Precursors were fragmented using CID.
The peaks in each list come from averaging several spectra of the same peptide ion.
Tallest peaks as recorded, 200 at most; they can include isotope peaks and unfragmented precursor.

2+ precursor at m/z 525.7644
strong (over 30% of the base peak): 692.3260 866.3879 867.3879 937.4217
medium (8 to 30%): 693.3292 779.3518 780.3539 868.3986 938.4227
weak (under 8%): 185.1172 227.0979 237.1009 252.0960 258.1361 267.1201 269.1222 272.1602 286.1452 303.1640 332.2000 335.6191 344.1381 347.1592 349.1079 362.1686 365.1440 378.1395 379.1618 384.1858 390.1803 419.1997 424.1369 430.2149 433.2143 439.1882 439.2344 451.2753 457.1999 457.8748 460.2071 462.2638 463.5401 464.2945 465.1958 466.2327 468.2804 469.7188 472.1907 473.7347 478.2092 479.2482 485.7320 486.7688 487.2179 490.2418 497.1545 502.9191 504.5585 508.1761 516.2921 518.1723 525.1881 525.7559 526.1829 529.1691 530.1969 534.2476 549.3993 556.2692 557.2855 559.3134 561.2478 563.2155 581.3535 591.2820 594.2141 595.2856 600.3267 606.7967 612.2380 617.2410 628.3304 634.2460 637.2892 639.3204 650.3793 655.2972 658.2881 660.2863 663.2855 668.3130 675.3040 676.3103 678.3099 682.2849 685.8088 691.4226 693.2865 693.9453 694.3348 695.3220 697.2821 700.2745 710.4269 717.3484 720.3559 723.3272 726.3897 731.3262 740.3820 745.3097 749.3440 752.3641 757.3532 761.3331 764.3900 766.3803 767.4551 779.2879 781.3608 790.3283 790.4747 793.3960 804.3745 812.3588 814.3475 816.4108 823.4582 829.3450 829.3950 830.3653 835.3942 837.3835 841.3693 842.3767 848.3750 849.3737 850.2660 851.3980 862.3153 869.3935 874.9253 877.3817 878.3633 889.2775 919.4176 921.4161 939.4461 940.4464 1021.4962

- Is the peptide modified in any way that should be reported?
  None.

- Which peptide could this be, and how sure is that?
  LASSPEYQR
Confidence: 99%
Lower-ranked matches: nothing close

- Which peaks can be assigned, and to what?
  227.0979 [internal PE], 272.1602 [b3], 286.1452 [y2-NH3], 390.1803 [y6²⁺], 460.2071 [y8-H2O²⁺], 466.2327 [y3], 525.7559 [precursor²⁺], 675.3040 [y5-NH3], 676.3103 [y5-NH3 isotope], 692.3260 [y5], 693.3292 [y5 isotope], 694.3348 [y5 2nd isotope], 761.3331 [y6-H2O], 779.3518 [y6], 780.3539 [y6 isotope], 781.3608 [y6 2nd isotope], 848.3750 [y7-H2O], 849.3737 [y7-H2O isotope], 866.3879 [y7], 867.3879 [y7 isotope], 868.3986 [y7 2nd isotope], 869.3935 [y7 3rd isotope], 919.4176 [y8-H2O], 937.4217 [y8], 938.4227 [y8 isotope]

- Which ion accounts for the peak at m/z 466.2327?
  You are looking at y3 at m/z 466.2327, which corresponds to the last 3 residues (YQR), charge 1+.

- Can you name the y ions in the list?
  y3, y5, y6, y7 and y8.

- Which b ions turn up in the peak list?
  b3.